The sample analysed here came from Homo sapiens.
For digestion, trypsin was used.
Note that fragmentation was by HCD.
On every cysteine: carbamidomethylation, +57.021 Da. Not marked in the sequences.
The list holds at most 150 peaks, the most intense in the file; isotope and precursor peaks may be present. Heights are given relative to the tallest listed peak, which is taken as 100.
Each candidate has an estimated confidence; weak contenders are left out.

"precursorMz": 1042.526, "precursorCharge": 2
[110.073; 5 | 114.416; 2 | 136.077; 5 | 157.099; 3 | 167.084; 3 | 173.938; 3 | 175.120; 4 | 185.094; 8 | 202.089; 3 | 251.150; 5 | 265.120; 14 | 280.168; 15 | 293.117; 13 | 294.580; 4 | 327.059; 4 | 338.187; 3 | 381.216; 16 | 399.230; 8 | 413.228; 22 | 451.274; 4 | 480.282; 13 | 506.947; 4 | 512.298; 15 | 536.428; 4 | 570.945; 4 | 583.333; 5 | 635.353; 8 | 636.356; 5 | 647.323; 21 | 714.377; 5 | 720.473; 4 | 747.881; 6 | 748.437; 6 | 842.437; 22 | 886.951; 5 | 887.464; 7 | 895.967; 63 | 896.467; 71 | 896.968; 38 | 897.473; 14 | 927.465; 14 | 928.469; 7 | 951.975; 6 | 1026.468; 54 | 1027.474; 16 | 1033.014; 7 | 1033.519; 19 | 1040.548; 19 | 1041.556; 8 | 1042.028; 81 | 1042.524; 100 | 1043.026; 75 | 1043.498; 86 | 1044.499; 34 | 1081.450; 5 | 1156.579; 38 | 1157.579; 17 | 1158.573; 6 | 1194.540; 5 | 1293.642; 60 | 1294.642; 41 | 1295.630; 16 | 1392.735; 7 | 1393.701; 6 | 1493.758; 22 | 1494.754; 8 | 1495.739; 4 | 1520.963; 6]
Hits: {"YEPSITVHLWQM(ox)AVHTR": "55%", "YEPSITVHLW(ox)QMAVHTR": "35%"}
The doubt is over which residue is modified.
Taxon: Homo sapiens
Peak identities under the best match:
* 110.073 = H immonium
* 136.077 = Y immonium
* 175.120 = y1
* 265.120 = a2
* 293.117 = b2
* 338.187 = int. TVH
* 399.230 = int. PSIT
* 413.228 = y3
* 512.298 = y4
* 583.333 = y5
* 635.353 = int. PSITVH
* 636.356 = int. PSITVH 13C
* 887.464 = y15-18(2+)
* 927.465 = b8
* 928.469 = b8 13C
* 1033.519 = precursor-18(2+)
* 1040.548 = b9
* 1041.556 = b9 13C
* 1042.524 = precursor(2+)
* 1043.026 = precursor(2+) 13C